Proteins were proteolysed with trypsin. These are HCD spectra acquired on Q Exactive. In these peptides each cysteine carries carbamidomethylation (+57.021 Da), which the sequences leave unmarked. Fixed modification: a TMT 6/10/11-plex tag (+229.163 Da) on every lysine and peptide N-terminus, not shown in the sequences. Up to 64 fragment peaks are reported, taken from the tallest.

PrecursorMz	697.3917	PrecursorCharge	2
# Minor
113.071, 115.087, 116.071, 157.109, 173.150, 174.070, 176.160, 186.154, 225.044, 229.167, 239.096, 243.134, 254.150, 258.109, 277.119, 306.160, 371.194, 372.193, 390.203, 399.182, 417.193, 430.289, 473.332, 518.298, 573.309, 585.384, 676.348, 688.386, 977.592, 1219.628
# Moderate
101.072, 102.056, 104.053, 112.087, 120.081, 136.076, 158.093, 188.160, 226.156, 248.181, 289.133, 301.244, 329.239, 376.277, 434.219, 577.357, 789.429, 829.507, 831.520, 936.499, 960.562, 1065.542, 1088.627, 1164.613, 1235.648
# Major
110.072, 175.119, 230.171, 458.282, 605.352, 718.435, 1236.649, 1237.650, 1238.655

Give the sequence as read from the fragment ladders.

The precursor sits at m/z 697.3917 with charge 2+, so the neutral mass is 1392.769 Da.

From a start of water plus a proton (19.018), the y ions read from the C-terminal end:
y1 175.119: +156.101 = R
y2 306.160: +131.041 = M
y3 434.219: +128.059 = Q
y5 676.348: +242.129 = a gap consistent with E + L/I
y6 789.429: +113.081 = L/I
y7 936.499: +147.070 = F
y8 1065.542: +129.043 = E
Between the last y ion and the whole peptide (MH+): 328.23 = V with the terminal +229.16

From a start of one proton (1.007), the b ions read from the N-terminal end:
b1 329.239: +328.232 = V with the terminal +229.16
b2 458.282: +129.043 = E
b3 605.352: +147.070 = F
b4 718.435: +113.083 = L/I
b5 831.520: +113.085 = L/I
b6 960.562: +129.042 = E
b7 1088.627: +128.065 = Q
From the end of the b ladder to the whole peptide (MH+, less water): 287.14 = a gap consistent with M + R, or T + W

Peptide: VEFILEQMR | calculated mass: 1392.764 Da. The mass differences alone cannot distinguish L from I.

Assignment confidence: very high, 99%
Fragment ions:
101.072 → imm Q
102.056 → imm E
104.053 → imm M
112.087 → imm R-NH3
120.081 → imm F
157.109 → y1-H2O
158.093 → y1-NH3
175.119 → y1
230.171 → tag ion
243.134 → internal-LE
258.109 → internal-EQ
277.119 → internal-EF
289.133 → y2-NH3
301.244 → a1
306.160 → y2
329.239 → b1
371.194 → internal-LEQ
372.193 → internal-EFI-H2O
390.203 → internal-EFI
417.193 → y3-NH3
430.289 → a2
434.219 → y3
458.282 → b2
577.357 → a3
605.352 → b3
676.348 → y5
688.386 → precursor-H2O^2
718.435 → b4
789.429 → y6
831.520 → b5
936.499 → y7
960.562 → b6
1065.542 → y8
1088.627 → b7